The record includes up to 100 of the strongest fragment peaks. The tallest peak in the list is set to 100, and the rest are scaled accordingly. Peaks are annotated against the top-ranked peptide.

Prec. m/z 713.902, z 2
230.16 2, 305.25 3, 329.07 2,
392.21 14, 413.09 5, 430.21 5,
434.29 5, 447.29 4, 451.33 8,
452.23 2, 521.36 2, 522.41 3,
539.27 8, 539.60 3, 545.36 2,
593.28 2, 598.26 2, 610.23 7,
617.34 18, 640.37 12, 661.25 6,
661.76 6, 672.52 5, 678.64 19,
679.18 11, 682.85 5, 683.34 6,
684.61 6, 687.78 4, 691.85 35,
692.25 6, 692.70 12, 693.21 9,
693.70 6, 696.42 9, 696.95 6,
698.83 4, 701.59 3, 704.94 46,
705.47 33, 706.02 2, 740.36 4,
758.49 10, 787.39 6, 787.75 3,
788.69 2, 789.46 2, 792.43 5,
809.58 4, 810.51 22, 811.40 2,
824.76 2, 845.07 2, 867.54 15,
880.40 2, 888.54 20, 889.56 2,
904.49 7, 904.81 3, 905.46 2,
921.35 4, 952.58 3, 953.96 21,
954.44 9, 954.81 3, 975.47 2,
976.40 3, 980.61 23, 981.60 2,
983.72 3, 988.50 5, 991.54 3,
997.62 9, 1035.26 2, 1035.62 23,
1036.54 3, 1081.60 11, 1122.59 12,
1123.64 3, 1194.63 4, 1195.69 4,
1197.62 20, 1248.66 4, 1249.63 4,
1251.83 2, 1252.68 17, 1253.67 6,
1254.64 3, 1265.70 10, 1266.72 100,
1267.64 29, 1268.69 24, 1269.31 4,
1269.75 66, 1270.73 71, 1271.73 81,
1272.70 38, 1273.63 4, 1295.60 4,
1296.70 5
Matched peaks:
mz,ion
392.21,b1
430.21,y4-NH3
447.29,y4
521.36,b2-H2O
539.27,b2
617.34,y6
640.37,b3
683.34,a4
704.94,parent-H2O++
787.39,y8
792.43,b5-H2O
810.51,b5
811.40,b5 M+1
867.54,b6
888.54,y9
889.56,y9 M+1
952.58,a7
980.61,b7
981.60,b7 M+1
1035.62,y10
1036.54,y10 M+1
1081.60,b8
1252.68,b10
1253.67,b10 M+1
Proposed sequence: (+304.21)-SFTAVGITGNR (0.99)
Mods: a TMTpro tag on the N-terminus
Formula: C56[13C]7H104N16[15N]2O19
Monoisotopic mass: 1425.7901 Da
Intensity explained: 25%
Protein: alanine--glyoxylate transaminase (KY5_6702, A0A291QIU6)
Protein's organism: Streptomyces formicae
Neutral mass: 1425.789 Da

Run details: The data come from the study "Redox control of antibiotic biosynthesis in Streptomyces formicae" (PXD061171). Taxonomy: Streptomyces formicae. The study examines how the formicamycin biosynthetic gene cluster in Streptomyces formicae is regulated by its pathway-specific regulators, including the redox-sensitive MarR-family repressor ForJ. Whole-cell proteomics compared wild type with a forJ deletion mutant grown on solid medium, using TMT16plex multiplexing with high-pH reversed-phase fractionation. Sample details: material: whole-cell biomass; medium: SFM agar; time: 5 days growth. The peptides come from proteins digested with trypsin. MS/MS on Orbitrap Eclipse, fragmentation by CID. Fragment masses are of low resolution, good to about 0.5 m/z.